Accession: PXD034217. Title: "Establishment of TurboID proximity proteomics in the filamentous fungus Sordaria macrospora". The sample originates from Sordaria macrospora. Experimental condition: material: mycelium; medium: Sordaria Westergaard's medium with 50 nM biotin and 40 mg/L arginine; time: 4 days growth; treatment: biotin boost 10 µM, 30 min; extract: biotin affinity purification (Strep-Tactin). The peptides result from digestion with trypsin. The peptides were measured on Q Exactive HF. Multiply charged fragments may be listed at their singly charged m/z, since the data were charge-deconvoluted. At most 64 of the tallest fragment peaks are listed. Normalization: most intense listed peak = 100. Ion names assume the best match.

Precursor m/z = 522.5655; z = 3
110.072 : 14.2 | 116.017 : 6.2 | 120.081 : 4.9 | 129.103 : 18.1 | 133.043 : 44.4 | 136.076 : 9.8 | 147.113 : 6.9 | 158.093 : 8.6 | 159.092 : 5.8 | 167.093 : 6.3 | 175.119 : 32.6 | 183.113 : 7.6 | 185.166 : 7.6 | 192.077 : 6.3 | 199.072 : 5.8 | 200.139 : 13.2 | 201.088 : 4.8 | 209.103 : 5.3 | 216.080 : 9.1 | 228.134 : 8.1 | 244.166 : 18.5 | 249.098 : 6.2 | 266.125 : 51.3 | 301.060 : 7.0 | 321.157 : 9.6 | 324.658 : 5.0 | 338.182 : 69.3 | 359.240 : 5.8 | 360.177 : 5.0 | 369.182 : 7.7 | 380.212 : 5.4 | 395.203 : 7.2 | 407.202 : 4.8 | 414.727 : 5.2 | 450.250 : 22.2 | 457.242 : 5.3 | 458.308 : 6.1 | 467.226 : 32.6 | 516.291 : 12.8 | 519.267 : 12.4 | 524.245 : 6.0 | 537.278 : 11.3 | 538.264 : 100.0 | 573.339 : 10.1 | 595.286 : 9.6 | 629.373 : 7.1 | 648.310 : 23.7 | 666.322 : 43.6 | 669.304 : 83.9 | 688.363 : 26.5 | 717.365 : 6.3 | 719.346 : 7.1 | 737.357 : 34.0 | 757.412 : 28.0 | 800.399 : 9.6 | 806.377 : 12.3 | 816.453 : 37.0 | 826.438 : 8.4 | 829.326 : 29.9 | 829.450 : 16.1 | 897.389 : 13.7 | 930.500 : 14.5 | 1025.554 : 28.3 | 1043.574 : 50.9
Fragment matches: y1 +R (175.119); y2 +Y (338.182); y3 +E (467.226); y4 +A (538.264); y5 +M (669.304); y6 +C(cam) (829.326); b2 +(cam)-AH (266.125); b4 +IA (450.250); b5 +S (537.278); b6 +E (666.322); b7 +A (737.357); b7++ (369.182); b8 +C(cam) (897.389); y1-NH3 (158.093); y2-NH3 (321.157); b5-H2O (519.267); b6-H2O (648.310); b6-H2O++ (324.658); b7-H2O (719.346); b7-H2O++ (360.177); internal-EA (201.088); immonium H (110.072); immonium C(cam) (133.043); immonium Y (136.076)
Putative IDs:
  (cam)-AHIASEAC(cam)MAEYR | tentative
  AH(cam)IASEAC(cam)MAEYR | doubtful
Positional isomers that this scan does not fully resolve.